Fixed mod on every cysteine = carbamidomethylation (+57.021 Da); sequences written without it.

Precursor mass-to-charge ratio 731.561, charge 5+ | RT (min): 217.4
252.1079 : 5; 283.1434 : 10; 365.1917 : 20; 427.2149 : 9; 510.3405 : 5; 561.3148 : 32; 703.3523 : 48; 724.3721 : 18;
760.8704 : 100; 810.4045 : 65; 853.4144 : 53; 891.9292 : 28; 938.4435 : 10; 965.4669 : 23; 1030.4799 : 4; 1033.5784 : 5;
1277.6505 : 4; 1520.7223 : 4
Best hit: GHGIPVYELNSVSELEFYVDGADESDAHLHLIK
ID confidence: strong
Chemical formula: C164H245N41O54; Intensity explained: 94%; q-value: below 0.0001; Protein match: Ribose-5-phosphate isomerase A (rpiA, Q88CN0); Species: Pseudomonas putida; Precursor neutral mass: 3652.769 Da; Residues the ladder does not order: G1-G3, P5-V6, L9-E16, G21-A22, D23-E24, S25-L29, H30-K33
Annotation:
252.11 → b3+
365.19 → b4+
427.21 → b8++
510.34 → y4+
561.31 → b6+
703.35 → y13++
724.37 → b7+
760.87 → y14++
810.40 → y15++
853.41 → b8+
891.93 → y16++
965.47 → y17++
1033.58 → y9+
1277.65 → y11+
1520.72 → y14+

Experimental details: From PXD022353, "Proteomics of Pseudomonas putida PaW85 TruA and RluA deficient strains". Species of origin: Pseudomonas putida KT2440. The sample: strain: PaW85 (KT2440 isogenic); material: whole cells; genotype: truA deletion; medium: M9 glucose + casamino acids; time: mid-log phase. Cleavage enzyme: trypsin. Acquisition was done on LTQ Orbitrap XL.